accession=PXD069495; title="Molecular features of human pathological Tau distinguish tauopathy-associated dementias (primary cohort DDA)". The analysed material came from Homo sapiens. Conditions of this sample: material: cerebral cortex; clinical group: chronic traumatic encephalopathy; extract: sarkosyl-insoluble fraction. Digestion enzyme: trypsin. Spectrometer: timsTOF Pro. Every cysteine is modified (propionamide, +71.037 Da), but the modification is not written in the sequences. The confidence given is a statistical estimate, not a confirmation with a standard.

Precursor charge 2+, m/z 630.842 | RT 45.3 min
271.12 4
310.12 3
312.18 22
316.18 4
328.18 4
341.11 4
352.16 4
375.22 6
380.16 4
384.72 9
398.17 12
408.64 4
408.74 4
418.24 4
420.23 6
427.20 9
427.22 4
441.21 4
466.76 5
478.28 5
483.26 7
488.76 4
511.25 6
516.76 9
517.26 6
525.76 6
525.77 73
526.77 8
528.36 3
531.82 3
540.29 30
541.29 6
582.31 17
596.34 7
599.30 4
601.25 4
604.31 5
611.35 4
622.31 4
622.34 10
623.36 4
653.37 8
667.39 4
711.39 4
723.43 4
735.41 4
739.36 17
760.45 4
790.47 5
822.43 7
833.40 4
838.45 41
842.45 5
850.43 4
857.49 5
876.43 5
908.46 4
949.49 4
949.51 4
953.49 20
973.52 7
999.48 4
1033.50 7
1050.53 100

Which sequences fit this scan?
PLPDGQILDHR [very high]

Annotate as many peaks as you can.
1050.53 is y9, 525.77 is y9++, 838.45 is y7, 540.29 is y4, 312.18 is y2, 953.49 is y8, 582.31 is y10++, 398.17 is internal PDGQ, 622.34 is parent-NH3++, 427.20 is y3, 516.76 is y9-H2O++, 653.37 is y5, 1033.50 is y9-NH3, 517.26 is y9-NH3++, 511.25 is internal PDGQI, 949.51 is b9

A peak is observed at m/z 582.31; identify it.
Peak at m/z 582.31, assigned y10++: the last 10 residues (LPDGQILDHR), charge 2+.

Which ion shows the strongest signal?
Peak at m/z 1050.53, assigned y9: the last 9 residues (PDGQILDHR), charge 1+.

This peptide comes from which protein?
Inositol-trisphosphate 3-kinase A (ITPKA, P23677), residues 422 to 432.

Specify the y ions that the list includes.
y2, y3, y4, y5, y7, y8, y9 and y10.